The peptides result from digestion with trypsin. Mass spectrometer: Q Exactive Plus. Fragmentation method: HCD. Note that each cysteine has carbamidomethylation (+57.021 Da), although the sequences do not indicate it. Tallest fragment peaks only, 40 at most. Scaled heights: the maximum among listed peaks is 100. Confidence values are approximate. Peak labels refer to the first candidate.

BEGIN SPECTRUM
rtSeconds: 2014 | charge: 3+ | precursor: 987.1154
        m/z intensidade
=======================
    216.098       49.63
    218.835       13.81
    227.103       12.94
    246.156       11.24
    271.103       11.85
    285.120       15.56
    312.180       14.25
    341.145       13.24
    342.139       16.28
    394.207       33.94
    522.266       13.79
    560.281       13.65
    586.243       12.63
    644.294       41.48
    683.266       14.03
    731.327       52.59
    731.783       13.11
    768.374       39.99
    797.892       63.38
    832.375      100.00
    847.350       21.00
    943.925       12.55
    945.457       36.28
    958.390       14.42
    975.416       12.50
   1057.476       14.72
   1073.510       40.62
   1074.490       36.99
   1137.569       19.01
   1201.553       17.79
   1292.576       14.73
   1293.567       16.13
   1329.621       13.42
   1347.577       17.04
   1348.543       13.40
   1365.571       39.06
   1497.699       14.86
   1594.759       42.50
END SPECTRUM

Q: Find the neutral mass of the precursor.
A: (m/z − 1.00728) × 3 = 2958.324 Da.

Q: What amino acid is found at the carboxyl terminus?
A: It is arginine (R).

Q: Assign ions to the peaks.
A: 216.098 is b3, 227.103 is internal PE, 285.120 is b4-H2O, 312.180 is y2, 341.145 is internal PEN, 342.139 is b5-H2O, 394.207 is internal PPAQ, 522.266 is internal PPAQQ, 586.243 is b7, 644.294 is y5, 683.266 is b8-NH3, 731.327 is y6, 768.374 is y7-CH4SO, 797.892 is y14++, 832.375 is y7, 847.350 is b9, 945.457 is y8, 958.390 is b10-NH3, 975.416 is b10, 1057.476 is b11-NH3, 1073.510 is y9, 1074.490 is b11, 1137.569 is y10-CH4SO, 1201.553 is y10, 1329.621 is y11, 1347.577 is b14-H2O, 1348.543 is b14-NH3, 1365.571 is b14, 1497.699 is y13, 1594.759 is y14

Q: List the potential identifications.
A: SGASGPENFQVGSM(+15.99)PPAQQQITSGQM(+15.99)HR - near certain

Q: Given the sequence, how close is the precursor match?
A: Computed m/z 987.1189, giving -3.5 ppm error.